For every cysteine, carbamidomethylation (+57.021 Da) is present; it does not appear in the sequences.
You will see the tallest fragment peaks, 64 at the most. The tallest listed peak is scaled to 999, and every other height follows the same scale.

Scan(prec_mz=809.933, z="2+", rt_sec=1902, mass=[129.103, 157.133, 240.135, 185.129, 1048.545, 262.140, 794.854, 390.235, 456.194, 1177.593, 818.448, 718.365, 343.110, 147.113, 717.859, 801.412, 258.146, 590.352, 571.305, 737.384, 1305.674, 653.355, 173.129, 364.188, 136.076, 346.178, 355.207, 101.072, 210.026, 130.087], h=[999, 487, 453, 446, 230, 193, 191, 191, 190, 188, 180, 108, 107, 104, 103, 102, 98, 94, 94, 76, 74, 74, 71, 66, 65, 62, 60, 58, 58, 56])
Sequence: AIEKETELDSLKDK (prob. 99%)
Modified residues: none
Theoretical neutral mass: 1617.8461 Da
From protein: Tax1-binding protein 1 (TAX1BP1, Q86VP1)
Location: 245-258
Neutral mass: 1617.851 Da
Explained peaks:
- y_1-H2O, 129.103
- y_1-NH3, 130.087
- y_1, 147.113
- a_2, 157.133
- b_2, 185.129
- EK-H2O internal, 240.135
- EK internal, 258.146
- y_2, 262.140
- y_3, 390.235
- b_5, 571.305
- y_5, 590.352
- y_11(2+), 653.355
- y_12(2+), 717.859
- y_12(2+) isotope, 718.365
- b_7, 801.412
- y_7, 818.448
- y_9, 1048.545
- y_10, 1177.593
- y_11, 1305.674

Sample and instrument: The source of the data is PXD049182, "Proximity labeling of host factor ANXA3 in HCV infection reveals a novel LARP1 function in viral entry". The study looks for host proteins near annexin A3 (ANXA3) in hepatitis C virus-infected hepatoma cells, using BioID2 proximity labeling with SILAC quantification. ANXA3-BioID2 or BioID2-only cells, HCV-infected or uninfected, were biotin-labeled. Sample conditions: organism: Homo sapiens; hepatitis C virus; strain: Huh7.5; material: cell lysate streptavidin pull-down; extract: biotinylated proteins, streptavidin enrichment, in-gel trypsin digest. The digest was prepared with trypsin. The instrument was Q Exactive, and the fragmentation method was HCD.